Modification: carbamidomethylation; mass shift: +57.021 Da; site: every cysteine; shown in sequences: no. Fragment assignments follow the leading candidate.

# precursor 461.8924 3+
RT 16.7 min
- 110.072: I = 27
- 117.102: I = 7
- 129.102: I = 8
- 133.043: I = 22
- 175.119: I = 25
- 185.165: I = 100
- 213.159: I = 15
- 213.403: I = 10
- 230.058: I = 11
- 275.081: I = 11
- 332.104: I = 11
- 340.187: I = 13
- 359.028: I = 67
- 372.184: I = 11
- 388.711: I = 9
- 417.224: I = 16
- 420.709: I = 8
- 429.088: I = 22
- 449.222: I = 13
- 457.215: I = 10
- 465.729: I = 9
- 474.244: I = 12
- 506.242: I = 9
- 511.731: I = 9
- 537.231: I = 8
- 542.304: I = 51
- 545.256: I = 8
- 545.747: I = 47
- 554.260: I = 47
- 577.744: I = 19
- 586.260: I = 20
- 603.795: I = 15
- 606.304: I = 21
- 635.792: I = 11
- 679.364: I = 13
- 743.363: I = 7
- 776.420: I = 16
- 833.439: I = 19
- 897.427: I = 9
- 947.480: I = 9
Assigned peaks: [(175.119, "y1+ +R"), (606.304, "y5+"), (743.363, "y6+ +H"), (372.184, "y6++"), (420.709, "y7++ +P"), (897.427, "y8+ +G"), (449.222, "y8++"), (506.242, "y9++ +N"), (586.260, "y10++ +C"), (635.792, "y11++ +V"), (213.159, "b2+ +LV"), (542.304, "y5-CH4SO+"), (679.364, "y6-CH4SO+"), (340.187, "y6-CH4SO++"), (776.420, "y7-CH4SO+"), (388.711, "y7-CH4SO++"), (833.439, "y8-CH4SO+"), (417.224, "y8-CH4SO++"), (947.480, "y9-CH4SO+"), (474.244, "y9-CH4SO++"), (554.260, "y10-CH4SO++"), (577.744, "y10-NH3++"), (603.795, "y11-CH4SO++"), (185.165, "a2+"), (332.104, "int. CNG"), (110.072, "imm(H)"), (133.043, "imm(C(cam))")]
Assignment: LVCNGPHGM(+15.99)QVR
Estimated probability: 0.99
Not ruled out: none in contention
Molecular formula: C56H94N20O17S2
Precursor mass error: +0.5 ppm
Share of listed intensity explained: 71%
Bonds covered: 8 of 11
Observed mass: 1382.655 Da

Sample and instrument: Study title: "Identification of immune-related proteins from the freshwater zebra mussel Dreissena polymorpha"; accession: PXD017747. Species: Dreissena polymorpha. The digestion used trypsin. The peptides were measured on Q Exactive HF.